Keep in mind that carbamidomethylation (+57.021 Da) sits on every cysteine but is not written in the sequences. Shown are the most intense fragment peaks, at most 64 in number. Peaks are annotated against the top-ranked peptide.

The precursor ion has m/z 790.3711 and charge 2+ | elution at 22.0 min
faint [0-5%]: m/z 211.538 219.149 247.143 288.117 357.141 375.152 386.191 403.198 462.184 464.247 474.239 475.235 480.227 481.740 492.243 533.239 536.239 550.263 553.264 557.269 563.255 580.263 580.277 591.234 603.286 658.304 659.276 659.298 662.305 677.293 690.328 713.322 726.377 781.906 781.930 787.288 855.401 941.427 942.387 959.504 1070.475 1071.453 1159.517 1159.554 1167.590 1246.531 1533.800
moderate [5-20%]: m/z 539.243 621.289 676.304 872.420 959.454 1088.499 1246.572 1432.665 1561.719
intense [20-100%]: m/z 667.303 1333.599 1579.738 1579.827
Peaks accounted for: y4 = 539.243; y5 = 676.304; y7 = 872.420; y8 = 959.454; y8 2+ = 480.227; y9 = 1088.499; y10 2+ = 580.277; y11 = 1246.572; y12 = 1333.599; y12 2+ = 667.303; y13 = 1432.665; b2 = 247.143; b5 = 492.243; b6 = 621.289; y5-NH3 = 659.276; y7-NH3 = 855.401; y9-H2O = 1070.475; y9-NH3 2+ = 536.239; b4-H2O = 403.198; b5-H2O = 474.239; a2 = 219.149; a5 = 464.247; precursor = 1579.738; int SAE = 288.117; int SSAE = 375.152; int PVHDN = 563.255
Suggested sequence: FVSSAESPVHDNYK
Estimated confidence: 99%
Also possible: n/a
Modified residues: none
Chemical formula: C70H102N18O24
Mass error: -2.4 ppm
Explained intensity: 71%
Backbone bonds with an ion: 9 of 13
Precursor neutral mass: 1578.728 Da
Stretches of unproven order: P8-V9, D11-K14

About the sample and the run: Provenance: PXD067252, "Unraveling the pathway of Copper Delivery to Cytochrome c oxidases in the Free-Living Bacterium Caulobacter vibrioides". In terms of species, the sample is from Caulobacter vibrioides NA1000. Recorded for this sample: strain: NA1000; material: whole cells. The digestion used trypsin. Acquisition was done on timsTOF Pro.